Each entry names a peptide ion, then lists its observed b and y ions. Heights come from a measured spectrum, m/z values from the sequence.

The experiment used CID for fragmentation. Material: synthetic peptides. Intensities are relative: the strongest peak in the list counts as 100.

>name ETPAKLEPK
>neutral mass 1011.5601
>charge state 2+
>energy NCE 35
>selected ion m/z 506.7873
m/z	intensità	assegnazione
147.113	1	y1
231.098	4	b2
244.166	44	y2
264.145	1	b5++
328.150	1	b3
343.216	1	y6++
373.208	2	y3
385.208	1	b7++
391.742	100	y7++
399.187	1	b4
433.735	2	b8++
486.292	7	y4
527.282	1	b5
614.387	5	y5
640.366	2	b6
685.424	3	y6
769.409	23	b7
782.477	33	y7
866.462	2	b8
883.525	1	y8
END

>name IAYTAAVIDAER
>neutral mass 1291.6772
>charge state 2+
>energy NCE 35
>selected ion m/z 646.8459
m/z	intensità	assegnazione
185.128	1	b2
304.162	7	y2
348.192	5	b3
351.693	1	y6++
375.199	11	y3
387.211	3	y7++
422.730	1	y8++
449.239	9	b4
473.254	2	y9++
490.226	52	y4
520.277	32	b5
554.785	37	y10++
590.304	3	y11++
591.314	28	b6
603.310	82	y5
690.382	38	b7
702.378	60	y6
773.415	100	y7
803.466	29	b8
844.452	34	y8
918.493	8	b9
945.500	29	y9
989.530	6	b10
1108.563	20	y10
1118.573	6	b11
1179.600	2	y11
END

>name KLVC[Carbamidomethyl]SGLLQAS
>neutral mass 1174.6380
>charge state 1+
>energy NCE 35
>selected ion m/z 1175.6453
m/z	intensità	assegnazione
341.255	1	b3
418.230	2	y4
501.285	2	b4
531.314	5	y5
588.317	3	b5
588.335	3	y6
645.339	3	b6
675.367	1	y7
758.423	25	b7
835.398	5	y8
871.507	56	b8
934.466	3	y9
999.566	65	b9
1047.550	2	y10
1070.603	100	b10
END

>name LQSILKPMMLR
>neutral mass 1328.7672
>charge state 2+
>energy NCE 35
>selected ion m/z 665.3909
m/z	intensità	assegnazione
242.150	7	b2
288.203	3	y2
324.172	1	y5++
329.182	8	b3
342.226	2	b6++
388.219	7	y6++
419.243	2	y3
442.266	4	b4
456.273	3	b8++
501.304	9	y8++
521.793	1	b9++
544.820	24	y9++
550.284	5	y4
555.350	7	b5
578.335	2	b10++
608.849	12	y10++
647.337	100	y5
683.445	4	b6
775.432	22	y6
888.516	30	y7
911.538	1	b8
1001.600	9	y8
1042.579	1	b9
1088.632	18	y9
1155.663	7	b10
1216.690	1	y10
END

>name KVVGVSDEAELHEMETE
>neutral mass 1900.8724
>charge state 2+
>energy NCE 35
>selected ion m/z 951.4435
m/z	intensità	assegnazione
327.239	1	b3
378.151	1	y3
384.261	2	b4
443.237	1	b9++
483.329	5	b5
509.191	2	y4
509.213	2	y8++
564.301	2	b11++
570.361	3	b6
609.253	4	y10++
638.234	3	y5
685.388	8	b7
697.352	10	b13++
710.283	5	y12++
762.872	11	b14++
775.293	11	y6
788.328	3	y14++
814.430	11	b8
827.393	25	b15++
837.862	6	y15++
877.917	100	b16++
885.468	9	b9
887.396	30	y16++
888.377	9	y7
1014.510	6	b10
1017.419	4	y8
1088.456	4	y9
1127.594	10	b11
1217.499	5	y10
1264.653	9	b12
1332.526	2	y11
1393.696	3	b13
1419.558	7	y12
1518.626	2	y13
1524.736	3	b14
1575.648	4	y14
1653.779	1	b15
1674.716	4	y15
1754.827	1	b16
1773.785	2	y16
END

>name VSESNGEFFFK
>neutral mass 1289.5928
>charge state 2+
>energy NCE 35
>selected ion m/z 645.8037
m/z	intensità	assegnazione
187.108	5	b2
294.181	36	y2
316.150	5	b3
359.184	2	y5++
403.182	11	b4
441.250	45	y3
488.232	6	y8++
517.225	16	b5
552.753	40	y9++
574.247	4	b6
588.318	78	y4
596.269	31	y10++
703.289	10	b7
717.361	23	y5
774.382	86	y6
850.358	9	b8
888.425	59	y7
975.457	100	y8
997.426	14	b9
1104.500	66	y9
1144.495	13	b10
1191.532	33	y10
END

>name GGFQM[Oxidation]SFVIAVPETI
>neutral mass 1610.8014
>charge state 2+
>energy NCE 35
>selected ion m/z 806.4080
m/z	intensità	assegnazione
233.150	1	y2
262.119	1	b3
362.192	1	y3
390.177	1	b4
459.245	69	y4
537.213	1	b5
558.313	25	y5
624.245	1	b6
629.350	18	y6
742.435	24	y7
771.313	6	b7
841.503	4	y8
870.381	15	b8
983.466	30	b9
988.571	1	y9
1054.503	27	b10
1075.603	2	y10
1153.571	100	b11
1222.639	1	y11
1250.624	1	b12
1350.697	1	y12
1379.666	1	b13
END

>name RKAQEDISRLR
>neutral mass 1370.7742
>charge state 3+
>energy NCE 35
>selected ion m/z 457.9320
m/z	intensità	assegnazione
143.105	1	b2++
175.119	17	y1
266.172	2	y4++
285.203	2	b2
288.203	3	y2
322.714	100	y5++
356.240	3	b3
364.688	7	b6++
380.227	24	y6++
421.230	7	b7++
444.304	5	y3
444.749	5	y7++
484.299	2	b4
531.336	4	y4
542.797	7	b9++
544.296	10	y9++
599.339	10	b10++
608.344	14	y10++
613.342	10	b5
644.420	2	y5
728.369	26	b6
759.447	5	y6
841.453	1	b7
888.490	1	y7
928.485	1	b8
1016.548	1	y8
1087.585	1	y9
END

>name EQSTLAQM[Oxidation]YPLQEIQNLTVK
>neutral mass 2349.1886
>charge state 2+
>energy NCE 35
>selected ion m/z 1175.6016
m/z	intensità	assegnazione
446.188	1	b4
460.313	1	y4
559.272	1	b5
574.356	9	y5
593.346	1	y10++
630.309	1	b6
702.414	31	y6
723.404	2	y12++
815.499	20	y7
905.403	6	b8
944.541	23	y8
1003.535	14	y17++
1047.051	6	y18++
1068.467	22	b9
1072.600	23	y9
1185.684	4	y10
1278.604	4	b11
1282.737	100	y11
1445.800	37	y12
1535.705	3	b13
1592.835	23	y13
1648.789	12	b14
1720.894	26	y14
1791.931	15	y15
1890.890	2	b16
END

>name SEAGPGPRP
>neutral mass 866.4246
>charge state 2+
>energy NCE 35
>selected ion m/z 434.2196
m/z	intensità	assegnazione
217.082	62	b2
262.153	5	y5++
272.172	2	y2
288.119	25	b3
290.664	2	y6++
326.182	13	y7++
345.140	22	b4
369.224	11	y3
376.688	15	b8++
390.704	5	y8++
426.246	23	y4
442.193	1	b5
499.215	3	b6
523.299	56	y5
580.320	51	y6
596.267	3	b7
651.357	100	y7
752.369	17	b8
780.400	1	y8
END

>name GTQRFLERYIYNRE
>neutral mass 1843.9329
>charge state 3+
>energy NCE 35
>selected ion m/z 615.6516
m/z	intensità	assegnazione
222.122	1	b4++
287.135	6	b3
291.138	1	y4++
295.656	1	b5++
304.162	2	y2
347.680	1	y5++
352.198	1	b6++
416.719	2	b7++
418.204	11	y3
443.236	24	b4
494.770	47	b8++
507.262	100	y7++
571.783	11	y8++
576.301	14	b9++
581.268	59	y4
590.305	44	b5
628.325	10	y9++
632.844	13	b10++
694.352	32	y5
701.859	68	y10++
703.389	15	b6
714.375	28	b11++
771.397	75	b12++
779.910	34	y11++
832.431	43	b7
843.939	1	y12++
849.447	13	b13++
857.415	45	y6
894.463	1	y13++
988.532	1	b8
1013.516	1	y7
1142.559	1	y8
1151.596	1	b9
1255.643	1	y9
1264.680	1	b10
1427.743	1	b11
END

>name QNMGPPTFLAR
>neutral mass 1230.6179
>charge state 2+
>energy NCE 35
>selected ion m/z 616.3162
m/z	intensità	assegnazione
175.119	1	y1
243.109	5	b2
246.156	5	y2
304.182	1	y5++
352.708	1	y6++
359.240	4	y3
374.149	4	b3
401.235	22	y7++
429.745	2	y8++
431.171	3	b4
495.265	7	y9++
506.309	6	y4
528.224	1	b5
552.287	2	y10++
607.356	100	y5
625.276	1	b6
704.409	6	y6
726.324	1	b7
801.462	20	y7
858.483	19	y8
873.392	1	b8
986.476	1	b9
989.524	7	y9
1057.514	3	b10
1103.567	1	y10
END

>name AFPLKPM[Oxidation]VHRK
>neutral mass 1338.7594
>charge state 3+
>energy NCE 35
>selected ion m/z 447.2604
m/z	intensità	assegnazione
147.113	1	y1
152.111	1	y2++
219.113	8	b2
270.174	1	y4++
303.214	1	y2
316.166	1	b3
327.702	1	b6++
392.218	1	y6++
401.220	1	b7++
429.250	1	b4
440.273	1	y3
456.266	1	y7++
512.808	1	y8++
519.284	1	b9++
539.341	1	y4
557.345	1	b5
561.334	100	y9++
597.334	1	b10++
634.868	1	y10++
686.377	1	y5
783.429	1	y6
900.501	1	b8
911.524	1	y7
END

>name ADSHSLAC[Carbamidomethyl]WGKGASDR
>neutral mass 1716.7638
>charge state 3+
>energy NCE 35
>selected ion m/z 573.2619
m/z	intensità	assegnazione
175.119	6	y1
187.071	2	b2
189.093	1	y3++
224.611	1	y4++
253.122	1	y5++
274.103	1	b3
290.146	1	y2
306.143	1	b6++
317.169	2	y6++
345.680	3	y7++
377.178	3	y3
411.162	7	b4
421.677	1	b8++
438.720	7	y8++
448.215	5	y4
498.194	7	b5
505.237	85	y5
514.716	2	b9++
518.735	11	y9++
543.227	5	b10++
554.254	31	y10++
607.275	2	b11++
610.796	33	y11++
611.278	33	b6
633.331	6	y6
635.785	3	b12++
654.312	100	y12++
671.304	4	b13++
682.315	5	b7
690.353	10	y7
714.820	3	b14++
722.841	8	y13++
766.357	12	y14++
772.333	19	b15++
842.346	6	b8
876.432	3	y8
1028.425	3	b9
1036.463	1	y9
1085.447	4	b10
1107.500	1	y10
1213.542	1	b11
1220.584	1	y11
1270.563	1	b12
1307.616	1	y12
END